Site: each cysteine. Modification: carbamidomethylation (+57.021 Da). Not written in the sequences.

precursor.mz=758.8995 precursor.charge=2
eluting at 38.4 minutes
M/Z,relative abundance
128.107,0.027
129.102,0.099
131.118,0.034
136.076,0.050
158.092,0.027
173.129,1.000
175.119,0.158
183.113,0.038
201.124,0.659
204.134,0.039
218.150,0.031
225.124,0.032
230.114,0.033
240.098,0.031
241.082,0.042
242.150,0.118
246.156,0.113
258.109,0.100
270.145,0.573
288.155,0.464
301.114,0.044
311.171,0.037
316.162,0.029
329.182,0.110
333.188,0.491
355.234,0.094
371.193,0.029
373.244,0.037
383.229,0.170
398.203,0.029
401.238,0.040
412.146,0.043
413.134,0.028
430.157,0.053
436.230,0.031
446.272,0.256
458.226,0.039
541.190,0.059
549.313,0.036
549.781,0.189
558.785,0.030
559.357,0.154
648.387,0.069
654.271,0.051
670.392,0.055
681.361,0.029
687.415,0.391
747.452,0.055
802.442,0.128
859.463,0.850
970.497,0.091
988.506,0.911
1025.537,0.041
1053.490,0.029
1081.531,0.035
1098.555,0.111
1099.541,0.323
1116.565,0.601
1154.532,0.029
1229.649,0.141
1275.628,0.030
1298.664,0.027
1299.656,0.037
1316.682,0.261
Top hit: SLSLQEGDQLLSAR (0.99)
Mass error: -3.2 ppm
Intensity explained: 90%
Bonds covered: 12 of 13
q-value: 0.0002
Protein: Periaxin (PRX, Q9BXM0)
Location: 56-69
Observed mass: 1515.784 Da
Residues the ladder does not order: S1-L2
Matched peaks:
158.092 → y1-NH3
173.129 → a2
175.119 → y1
183.113 → b2-H2O
201.124 → b2
230.114 → int. QE-CO
240.098 → int. QE-H2O
242.150 → int. LQ
246.156 → y2
258.109 → int. QE
270.145 → b3-H2O
288.155 → b3
301.114 → int. GDQ
311.171 → int. SLQ-H2O
316.162 → y3-NH3
329.182 → int. SLQ
333.188 → y3
355.234 → int. QLL
371.193 → int. LQE
373.244 → a4
383.229 → b4-H2O
401.238 → b4
430.157 → int. QEGD
446.272 → y4
458.226 → int. SLQE
549.781 → y10-H2O 2+
558.785 → y10 2+
559.357 → y5
670.392 → y6-NH3
687.415 → y6
802.442 → y7
859.463 → y8
970.497 → y9-H2O
988.506 → y9
1098.555 → y10-H2O
1099.541 → y10-NH3
1116.565 → y10
1229.649 → y11
1298.664 → y12-H2O
1299.656 → y12-NH3
1316.682 → y12

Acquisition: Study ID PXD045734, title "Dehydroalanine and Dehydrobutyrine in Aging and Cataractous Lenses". The sample was taken from Homo sapiens. Sample details: material: lens fiber cells; extract: urea-insoluble fraction. Peptides were produced with trypsin as the protease. MS instrument: Q Exactive | fragmentation: HCD.